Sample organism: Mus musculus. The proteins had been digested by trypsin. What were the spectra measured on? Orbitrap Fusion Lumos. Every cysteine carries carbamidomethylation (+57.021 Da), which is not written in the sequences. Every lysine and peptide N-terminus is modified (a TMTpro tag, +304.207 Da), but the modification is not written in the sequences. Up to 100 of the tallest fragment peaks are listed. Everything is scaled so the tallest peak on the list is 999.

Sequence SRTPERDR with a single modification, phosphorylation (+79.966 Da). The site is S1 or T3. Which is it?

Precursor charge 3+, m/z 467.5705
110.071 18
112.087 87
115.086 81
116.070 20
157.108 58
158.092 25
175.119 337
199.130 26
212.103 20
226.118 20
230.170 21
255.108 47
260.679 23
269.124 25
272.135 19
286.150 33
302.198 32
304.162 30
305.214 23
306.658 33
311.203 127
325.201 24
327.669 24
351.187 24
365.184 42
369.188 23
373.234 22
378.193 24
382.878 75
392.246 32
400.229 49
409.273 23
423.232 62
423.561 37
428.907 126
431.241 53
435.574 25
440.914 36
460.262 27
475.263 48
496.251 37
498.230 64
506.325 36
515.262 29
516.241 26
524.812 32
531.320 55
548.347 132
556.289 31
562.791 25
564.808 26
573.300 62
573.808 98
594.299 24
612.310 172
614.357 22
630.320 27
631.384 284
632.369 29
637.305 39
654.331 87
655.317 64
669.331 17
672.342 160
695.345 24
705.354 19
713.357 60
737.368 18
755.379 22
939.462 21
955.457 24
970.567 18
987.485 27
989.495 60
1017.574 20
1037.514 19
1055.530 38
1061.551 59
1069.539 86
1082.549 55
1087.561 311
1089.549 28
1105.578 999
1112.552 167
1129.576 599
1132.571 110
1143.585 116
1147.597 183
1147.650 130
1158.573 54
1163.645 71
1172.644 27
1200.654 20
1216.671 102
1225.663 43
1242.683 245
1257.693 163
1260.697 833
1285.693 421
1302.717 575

Judged by b1 at 392.246 and b2 at 548.347, the fit is to T3 and not to S1. So it is T3: SRT(+79.97)PERDR.

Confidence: 99%
Fragment ions:
m/z 112.087: immonium R-NH3
m/z 157.108: y1-H2O
m/z 158.092: y1-NH3
m/z 175.119: y1
m/z 272.135: y2-H2O
m/z 305.214: intact tag
m/z 327.669: y5-H2O++
m/z 365.184: b3++
m/z 378.193: y6-H3PO4++
m/z 392.246: b1
m/z 531.320: b2-NH3
m/z 548.347: b2
m/z 564.808: b7-H3PO4++
m/z 631.384: b3-H3PO4
m/z 654.331: y5-H2O
m/z 655.317: y5-NH3
m/z 672.342: y5
m/z 755.379: y6-H3PO4
m/z 955.457: b5